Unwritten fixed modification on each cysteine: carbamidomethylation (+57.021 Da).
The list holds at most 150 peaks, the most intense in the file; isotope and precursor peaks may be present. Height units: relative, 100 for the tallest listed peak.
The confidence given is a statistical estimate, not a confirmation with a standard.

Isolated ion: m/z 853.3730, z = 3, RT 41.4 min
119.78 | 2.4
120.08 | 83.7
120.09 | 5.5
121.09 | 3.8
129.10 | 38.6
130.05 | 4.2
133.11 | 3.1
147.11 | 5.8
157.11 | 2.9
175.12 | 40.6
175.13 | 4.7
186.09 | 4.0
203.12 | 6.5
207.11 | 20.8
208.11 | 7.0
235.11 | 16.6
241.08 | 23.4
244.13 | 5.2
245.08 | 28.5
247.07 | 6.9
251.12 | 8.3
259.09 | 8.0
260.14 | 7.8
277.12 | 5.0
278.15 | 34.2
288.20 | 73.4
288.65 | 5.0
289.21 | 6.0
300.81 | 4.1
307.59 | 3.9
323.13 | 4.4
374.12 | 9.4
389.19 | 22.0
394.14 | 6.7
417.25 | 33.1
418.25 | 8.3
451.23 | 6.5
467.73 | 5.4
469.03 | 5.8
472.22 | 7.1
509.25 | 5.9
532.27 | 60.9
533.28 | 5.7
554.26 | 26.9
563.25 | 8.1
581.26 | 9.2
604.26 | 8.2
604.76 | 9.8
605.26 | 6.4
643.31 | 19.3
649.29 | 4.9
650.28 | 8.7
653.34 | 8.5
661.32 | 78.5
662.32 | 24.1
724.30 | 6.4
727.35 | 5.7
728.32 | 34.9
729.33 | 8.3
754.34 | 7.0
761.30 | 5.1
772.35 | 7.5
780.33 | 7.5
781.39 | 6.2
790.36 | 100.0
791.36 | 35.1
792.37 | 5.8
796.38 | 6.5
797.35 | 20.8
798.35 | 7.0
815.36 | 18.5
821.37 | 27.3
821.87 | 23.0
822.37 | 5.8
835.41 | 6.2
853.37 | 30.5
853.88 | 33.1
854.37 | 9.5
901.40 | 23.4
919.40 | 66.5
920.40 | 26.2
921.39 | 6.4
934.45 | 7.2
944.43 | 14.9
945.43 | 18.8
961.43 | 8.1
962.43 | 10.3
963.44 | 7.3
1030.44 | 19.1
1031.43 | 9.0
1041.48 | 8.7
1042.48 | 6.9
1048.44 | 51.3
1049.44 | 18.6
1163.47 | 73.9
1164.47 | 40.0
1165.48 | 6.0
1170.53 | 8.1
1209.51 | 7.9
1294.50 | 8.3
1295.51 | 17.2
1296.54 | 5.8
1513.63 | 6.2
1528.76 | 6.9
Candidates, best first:
- [+42.0106]-SRQPDKEFSFMDEEEEDEIR 0.85
- SRQPDK[+42.0106]EFSFMDEEEEDEIR 0.15
Too few site-determining ions to place the modification firmly.
Molecular formula: C107H160N28O43S
Theoretical neutral mass: 2557.0915 Da
Error: +2.2 ppm
Bonds covered: 11 of 19
Neutral mass: 2557.097 Da
Assigned peaks under the best match:
immonium F 120.08
immonium F M+1 121.09
b1+ 130.05
y1-H2O+ 157.11
y1+ 175.12
int(FS-CO) 207.11
int(FS) 235.11
int(EE-H2O) 241.08
int(DK) 244.13
int(DE) 245.08
int(MD) 247.07
int(EE) 259.09
int(EF) 277.12
y2+ 288.20
y2+ M+1 289.21
int(DEE) 374.12
int(FMD) 394.14
y3+ 417.25
y3+ M+1 418.25
y4+ 532.27
y4+ M+1 533.28
y5-H2O+ 643.31
y5+ 661.32
y5+ M+1 662.32
y6-H2O+ 772.35
y6+ 790.36
y6+ M+1 791.36
y6+ M+2 792.37
p+++ 853.37
y7-H2O+ 901.40
y7+ 919.40
y7+ M+1 920.40
y8-H2O+ 1030.44
y8-NH3+ 1031.43
y8+ 1048.44
y8+ M+1 1049.44
y9+ 1163.47
y10+ 1294.50

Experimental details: This sample is of Homo sapiens origin. The method of fragmentation was HCD.